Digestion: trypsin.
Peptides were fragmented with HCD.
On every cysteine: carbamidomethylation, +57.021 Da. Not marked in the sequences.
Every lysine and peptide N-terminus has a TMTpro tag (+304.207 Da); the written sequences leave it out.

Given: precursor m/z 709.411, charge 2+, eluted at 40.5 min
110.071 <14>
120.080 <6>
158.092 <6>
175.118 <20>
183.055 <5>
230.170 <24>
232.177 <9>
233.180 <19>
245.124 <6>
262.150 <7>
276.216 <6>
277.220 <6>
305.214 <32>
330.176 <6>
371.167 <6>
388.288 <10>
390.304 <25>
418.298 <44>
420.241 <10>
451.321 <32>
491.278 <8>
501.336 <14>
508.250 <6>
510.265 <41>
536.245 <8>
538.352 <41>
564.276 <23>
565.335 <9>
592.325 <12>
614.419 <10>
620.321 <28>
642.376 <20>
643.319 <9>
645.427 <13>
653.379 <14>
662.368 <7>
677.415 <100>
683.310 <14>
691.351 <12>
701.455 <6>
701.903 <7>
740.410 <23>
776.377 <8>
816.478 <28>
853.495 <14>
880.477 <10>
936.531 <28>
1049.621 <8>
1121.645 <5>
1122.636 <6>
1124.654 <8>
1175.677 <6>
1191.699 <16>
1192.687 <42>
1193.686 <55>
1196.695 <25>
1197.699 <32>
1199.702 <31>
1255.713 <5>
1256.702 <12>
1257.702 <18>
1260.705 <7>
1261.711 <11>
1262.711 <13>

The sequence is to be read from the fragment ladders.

From precursor m/z 709.411 and charge 2+, the neutral mass comes to 1416.807 Da.

The y-ion series, read from the C-terminus, with a start of 19.018 (water plus a proton):
y1 451.321: +432.303 = K(+304.21)
y2 538.352: +87.031 = S
y3 653.379: +115.027 = D
y4 740.410: +87.031 = S
y5 853.495: +113.085 = L/I
Going from the last y ion to the whole peptide (MH+): 564.32 = possibly L/I + M(+15.99), or P + Y, after taking off the terminal +304.21 (order not shown)

The b series goes from the N-terminus, and its starting value is a proton (1.007):
b1 418.298: +417.291 = L/I with the terminal +304.21
b2 565.335: +147.037 = M(+15.99)
b ion 880.477: +315.142 = an unread stretch
Delta mass, final b ion to full peptide (MH+ minus water): 519.33 = possibly K(+304.21) + S (order not shown)

Result: LM[Oxidation]LSDSK, 1416.814 Da (calculated). Note that the steps do not separate L from I.

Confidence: highly likely, 90%
Peak identities: [(451.32, "y1+"), (538.35, "y2+"), (653.38, "y3+"), (740.41, "y4+"), (853.50, "y5+"), (418.30, "b1+"), (565.34, "b2+"), (880.48, "b5+"), (936.53, "y6-CH4SO+"), (501.34, "b2-CH4SO+"), (614.42, "b3-CH4SO+"), (701.46, "b4-CH4SO+"), (816.48, "b5-CH4SO+"), (390.30, "a1+"), (677.42, "parent-CH4SO++"), (305.21, "tag ion")]